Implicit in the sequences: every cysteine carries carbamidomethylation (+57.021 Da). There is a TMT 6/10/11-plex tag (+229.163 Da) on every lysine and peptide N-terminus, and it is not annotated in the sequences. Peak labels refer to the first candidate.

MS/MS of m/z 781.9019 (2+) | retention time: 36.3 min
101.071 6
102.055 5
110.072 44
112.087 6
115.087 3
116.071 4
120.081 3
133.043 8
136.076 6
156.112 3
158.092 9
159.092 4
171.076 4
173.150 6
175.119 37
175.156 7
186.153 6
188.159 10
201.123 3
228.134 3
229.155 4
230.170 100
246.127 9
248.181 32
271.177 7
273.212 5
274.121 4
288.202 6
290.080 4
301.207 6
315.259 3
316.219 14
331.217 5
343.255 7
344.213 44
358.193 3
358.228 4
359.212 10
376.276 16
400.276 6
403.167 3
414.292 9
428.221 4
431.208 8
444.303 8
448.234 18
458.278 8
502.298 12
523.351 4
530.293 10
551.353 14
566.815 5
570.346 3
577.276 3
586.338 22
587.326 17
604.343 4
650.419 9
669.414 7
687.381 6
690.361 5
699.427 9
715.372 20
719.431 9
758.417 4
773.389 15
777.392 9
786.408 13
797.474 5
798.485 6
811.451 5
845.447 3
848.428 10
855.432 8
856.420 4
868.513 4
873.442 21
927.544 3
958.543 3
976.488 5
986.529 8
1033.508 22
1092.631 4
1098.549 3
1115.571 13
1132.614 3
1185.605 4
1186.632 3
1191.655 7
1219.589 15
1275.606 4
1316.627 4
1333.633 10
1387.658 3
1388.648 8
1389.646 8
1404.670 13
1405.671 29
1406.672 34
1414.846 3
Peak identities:
  175.119 y1
  288.202 y2
  448.234 y3
  577.276 y4
  690.361 y5
  777.392 y6
  848.428 y7
  976.488 y8
  1033.508 y9
  1219.589 y10
  344.213 b1
  530.293 b2
  715.372 b4
  786.408 b5
  873.442 b6
  986.529 b7
  1115.571 b8
  1275.606 b9
  158.092 y1-NH3
  271.177 y2-NH3
  431.208 y3-NH3
  855.432 b6-H2O
  856.420 b6-NH3
  1098.549 b8-NH3
  316.219 a1
  502.298 a2
  687.381 a4
  758.417 a5
  845.447 a6
  773.389 p-NH3 2+
  403.167 int LEC
  101.071 imm Q
  102.055 imm E
  112.087 imm R-NH3
  133.043 imm C(cam)
  159.092 imm W
  230.170 cleaved tag
Putative peptide: NWGQASLECLR (99%)
Modifications: only the fixed ones | Precursor mass error: +1.2 ppm | Bond coverage: 10 of 10 | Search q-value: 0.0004 | Neutral mass: 1561.789 Da | Stretches of unproven order: none

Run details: The sample derives from Homo sapiens. The sample: run type: fraction series; material: synovial tissue; mixed groups: rheumatoid arthritis pools and osteoarthritis pools; extract: high pH reversed-phase peptide fraction. The peptides come from proteins digested with trypsin. Instrument: Q Exactive; fragmentation: HCD.